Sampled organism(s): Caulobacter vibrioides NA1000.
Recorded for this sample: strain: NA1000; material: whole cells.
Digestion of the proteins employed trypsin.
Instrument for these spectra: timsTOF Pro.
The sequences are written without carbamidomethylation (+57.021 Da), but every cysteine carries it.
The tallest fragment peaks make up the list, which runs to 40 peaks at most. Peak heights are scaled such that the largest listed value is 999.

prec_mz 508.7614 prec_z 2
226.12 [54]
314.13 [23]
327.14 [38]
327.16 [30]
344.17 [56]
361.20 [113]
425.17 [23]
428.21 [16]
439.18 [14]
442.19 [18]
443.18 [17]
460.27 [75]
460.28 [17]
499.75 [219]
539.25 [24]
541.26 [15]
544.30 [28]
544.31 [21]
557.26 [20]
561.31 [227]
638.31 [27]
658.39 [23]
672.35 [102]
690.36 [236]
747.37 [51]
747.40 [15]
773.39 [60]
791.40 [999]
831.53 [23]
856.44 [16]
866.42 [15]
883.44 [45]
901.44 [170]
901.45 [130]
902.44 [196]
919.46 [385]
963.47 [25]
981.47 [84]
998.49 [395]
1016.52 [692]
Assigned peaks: 361.20 y2, 460.27 y3, 561.31 y4, 690.36 y5, 791.40 y6, 919.46 y7, 226.12 b2, 327.16 b3, 557.26 b5, 344.17 y2-NH3, 672.35 y5-H2O, 773.39 y6-H2O, 901.45 y7-H2O, 902.44 y7-NH3, 439.18 b4-NH3, 539.25 b5-H2O, 638.31 b6-H2O, 499.75 precursor-H2O^2, 1016.52 precursor
Ranked matches:
1. PQTETVWR: 99%
Modifications: none
Formula: C45H69N13O14
Calculated mass: 1015.5087 Da
Intensity explained: 77%
Bond coverage: 6 of 7
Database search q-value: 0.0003
From protein: Elongation factor G (fusA, B8H414)
Species: Caulobacter vibrioides
Termini: one end was not made by the enzyme
Residues the ladder does not order: W7-R8